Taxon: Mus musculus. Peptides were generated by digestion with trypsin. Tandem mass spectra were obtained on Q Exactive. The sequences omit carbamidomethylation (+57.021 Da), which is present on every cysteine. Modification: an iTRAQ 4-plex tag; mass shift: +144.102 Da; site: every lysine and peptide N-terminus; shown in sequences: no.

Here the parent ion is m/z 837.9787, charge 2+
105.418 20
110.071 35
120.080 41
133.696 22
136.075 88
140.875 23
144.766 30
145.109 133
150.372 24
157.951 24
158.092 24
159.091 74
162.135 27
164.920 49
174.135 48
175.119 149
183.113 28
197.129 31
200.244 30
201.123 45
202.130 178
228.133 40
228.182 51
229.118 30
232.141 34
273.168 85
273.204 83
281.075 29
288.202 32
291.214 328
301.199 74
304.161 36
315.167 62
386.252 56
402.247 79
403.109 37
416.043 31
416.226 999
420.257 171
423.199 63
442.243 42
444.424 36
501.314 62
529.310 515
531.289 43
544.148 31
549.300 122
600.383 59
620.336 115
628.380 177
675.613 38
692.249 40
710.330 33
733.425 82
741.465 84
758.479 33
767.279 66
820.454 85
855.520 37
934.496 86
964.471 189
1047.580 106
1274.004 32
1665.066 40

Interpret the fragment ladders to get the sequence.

The neutral mass calculated from the precursor m/z 837.9787 and charge 2+ is 1673.943 Da.

y ions, from the C-terminus, starting at water plus a proton (19.018):
y1 291.214: +272.196 = K(+144.10)
y2 420.257: +129.043 = E
y3 549.300: +129.043 = E
y4 620.336: +71.036 = A
y5 733.425: +113.089 = L/I
y6 820.454: +87.029 = S
y7 934.496: +114.042 = N
y8 1047.580: +113.084 = L/I
From the last y ion to the intact peptide (MH+): 627.37 = a stretch of undetermined residues

The b ladder begins at 1.007 (a proton) and is read from the N-terminus:
b1 202.130: +201.123 = G with the terminal +144.10
b2 301.199: +99.069 = V
b3 416.226: +115.027 = D
b4 529.310: +113.084 = L/I
b5 628.380: +99.070 = V
b6 741.465: +113.085 = L/I

Peptide: GVDLVLNSLAEEK | calculated mass: 1673.944 Da. Note that the steps do not separate L from I.

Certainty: confident
Peak assignments: 416.226 b3, 529.310 b4, 291.214 y1, 202.130 b1, 628.380 b5, 420.257 y2, 145.109 whole tag, 549.300 y3, 620.336 y4, 1047.580 y8, 934.496 y7, 820.454 y6, 741.465 b6, 273.204 a2, 733.425 y5, 402.247 y2-H2O, 301.199 b2, 315.167 internal-LNS, 501.314 a4, 600.383 a5, 174.135 a1, 201.123 internal-SL, 531.289 y3-H2O, 228.133 internal-LN, 229.118 internal-DL, 183.113 internal-SL-H2O